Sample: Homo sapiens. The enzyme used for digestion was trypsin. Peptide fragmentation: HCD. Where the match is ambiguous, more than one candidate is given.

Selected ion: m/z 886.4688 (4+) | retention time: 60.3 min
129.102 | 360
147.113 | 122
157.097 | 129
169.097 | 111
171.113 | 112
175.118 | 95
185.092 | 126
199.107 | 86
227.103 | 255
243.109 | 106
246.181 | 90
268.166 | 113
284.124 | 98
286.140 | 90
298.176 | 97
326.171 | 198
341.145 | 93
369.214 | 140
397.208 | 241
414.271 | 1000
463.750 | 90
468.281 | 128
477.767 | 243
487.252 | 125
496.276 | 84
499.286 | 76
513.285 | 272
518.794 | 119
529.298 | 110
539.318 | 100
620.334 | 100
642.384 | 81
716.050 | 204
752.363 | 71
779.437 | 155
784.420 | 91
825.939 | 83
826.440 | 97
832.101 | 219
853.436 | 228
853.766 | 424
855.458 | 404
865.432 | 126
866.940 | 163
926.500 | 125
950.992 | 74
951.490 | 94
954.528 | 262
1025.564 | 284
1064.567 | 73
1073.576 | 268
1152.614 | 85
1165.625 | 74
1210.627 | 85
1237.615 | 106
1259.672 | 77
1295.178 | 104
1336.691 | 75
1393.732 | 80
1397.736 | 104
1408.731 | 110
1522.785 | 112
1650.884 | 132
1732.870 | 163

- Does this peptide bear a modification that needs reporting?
  No, none.

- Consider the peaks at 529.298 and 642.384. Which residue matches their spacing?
  The step is 113.086; leucine or isoleucine (L/I) has residue mass 113.084 and matches it.

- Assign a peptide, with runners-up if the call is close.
  SPSSKPSLAVAVDSAPEVAVKEDLETGVHLDPAVK
Match confidence: confident, 99%

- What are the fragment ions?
  129.102 y1-H2O; 147.113 y1; 157.097 a2; 169.097 internal AP; 171.113 internal AV; 185.092 b2; 199.107 internal PE-CO; 227.103 internal PE; 246.181 y2; 268.166 internal PAV; 284.124 internal DPA; 286.140 internal AVD; 298.176 internal PSL; 326.171 internal PEV; 341.145 b4-H2O; 369.214 internal PSLA; 397.208 internal APEV; 414.271 y4; 468.281 internal PSLAV; 477.767 b10^2+; 487.252 b5; 496.276 internal PEVAV; 513.285 b11^2+; 518.794 y10^2+; 529.298 y5; 539.318 internal PSLAVA; 620.334 b13^2+; 642.384 y6; 716.050 y20^3+; 779.437 y7; 784.420 b8; 825.939 y15^2+; 826.440 y15^2+ isotope; 853.436 b18-NH3^2+; 855.458 b9; 954.528 b10; 1025.564 b11; 1064.567 y20-H2O^2+; 1073.576 y20^2+; 1152.614 y22^2+; 1165.625 y11; 1295.178 y25^2+; 1393.732 y13; 1397.736 b15; 1522.785 y14; 1650.884 y15

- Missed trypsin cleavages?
  The count is 1, after K21.

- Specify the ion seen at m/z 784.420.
  m/z 784.420 = b8; the first 8 residues (SPSSKPSL), charge 1+.

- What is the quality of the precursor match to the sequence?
  Theoretical m/z = 886.4702, thus error = -1.5 ppm.